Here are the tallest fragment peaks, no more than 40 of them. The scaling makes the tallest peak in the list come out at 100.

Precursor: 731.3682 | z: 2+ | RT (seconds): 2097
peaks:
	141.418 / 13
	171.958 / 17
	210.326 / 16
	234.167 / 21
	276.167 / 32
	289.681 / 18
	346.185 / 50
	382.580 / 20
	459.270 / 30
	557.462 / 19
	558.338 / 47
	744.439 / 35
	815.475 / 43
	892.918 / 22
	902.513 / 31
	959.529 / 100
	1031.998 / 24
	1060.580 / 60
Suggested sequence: ESGQTGSASVVLGGGR 0.99
Mods: none; Precursor error: -0.1 ppm; Bond coverage: 8 of 15; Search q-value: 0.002; From protein: Uncharacterized protein (MEDL_8977, A0A8S3QEI4); Organism: Mytilus edulis; Precursor neutral mass: 1460.722 Da; Order taken from the database: E1-Q4, S9-V10, G13-R16
Ions assigned: 346.19 (y4), 459.27 (y5), 558.34 (y6), 744.44 (y8), 815.48 (y9), 902.51 (y10), 959.53 (y11), 1060.58 (y12)

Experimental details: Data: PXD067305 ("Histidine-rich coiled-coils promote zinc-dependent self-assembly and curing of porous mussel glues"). Species: Mytilus edulis. enzyme=trypsin. Instrument: Orbitrap Fusion.